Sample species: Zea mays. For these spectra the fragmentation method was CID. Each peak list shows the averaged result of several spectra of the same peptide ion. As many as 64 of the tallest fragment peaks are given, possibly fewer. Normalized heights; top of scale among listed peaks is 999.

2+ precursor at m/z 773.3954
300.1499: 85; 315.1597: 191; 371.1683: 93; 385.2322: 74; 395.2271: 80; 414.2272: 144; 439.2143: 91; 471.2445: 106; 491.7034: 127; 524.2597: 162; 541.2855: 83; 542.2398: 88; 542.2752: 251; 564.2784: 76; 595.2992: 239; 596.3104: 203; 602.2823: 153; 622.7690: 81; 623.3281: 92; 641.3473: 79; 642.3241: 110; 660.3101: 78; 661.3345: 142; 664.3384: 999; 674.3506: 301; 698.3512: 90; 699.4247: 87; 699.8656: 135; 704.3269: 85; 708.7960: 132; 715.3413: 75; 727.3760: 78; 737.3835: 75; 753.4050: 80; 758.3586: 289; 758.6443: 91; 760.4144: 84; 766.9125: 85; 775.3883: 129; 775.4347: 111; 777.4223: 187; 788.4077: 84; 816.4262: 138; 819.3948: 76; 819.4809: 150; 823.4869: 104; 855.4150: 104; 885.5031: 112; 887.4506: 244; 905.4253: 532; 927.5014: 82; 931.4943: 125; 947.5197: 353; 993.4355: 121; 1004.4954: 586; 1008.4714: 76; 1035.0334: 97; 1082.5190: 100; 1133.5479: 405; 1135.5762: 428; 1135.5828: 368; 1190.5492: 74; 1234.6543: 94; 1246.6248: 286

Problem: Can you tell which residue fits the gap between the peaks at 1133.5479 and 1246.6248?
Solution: For a gap of 113.0769, the match is leucine or isoleucine (L/I), with residue mass 113.0841.

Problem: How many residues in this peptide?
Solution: Its length is 13 residues.

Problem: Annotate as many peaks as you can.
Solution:
b3: 300.1499
y6-NH3++: 371.1683
b4-H2O: 395.2271
y3: 439.2143
b5-H2O: 524.2597
b5: 542.2752
y5: 595.2992
b6-H2O: 623.3281
b6: 641.3473
y12-H2O++: 699.8656
y6: 758.3586
a7: 760.4144
b7: 788.4077
y7: 905.4253
y8: 1004.4954
b9: 1008.4714
y9: 1133.5479
y10: 1246.6248

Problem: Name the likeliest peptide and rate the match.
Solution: EGLLEVFYGVYEK [0.99]

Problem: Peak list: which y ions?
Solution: y3, y5, y6, y7, y8, y9 and y10.

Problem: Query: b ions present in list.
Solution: b3, b5, b6, b7 and b9.

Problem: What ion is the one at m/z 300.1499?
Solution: m/z 300.1499 is labelled b3, which refers to the first 3 residues (EGL), charge 1+.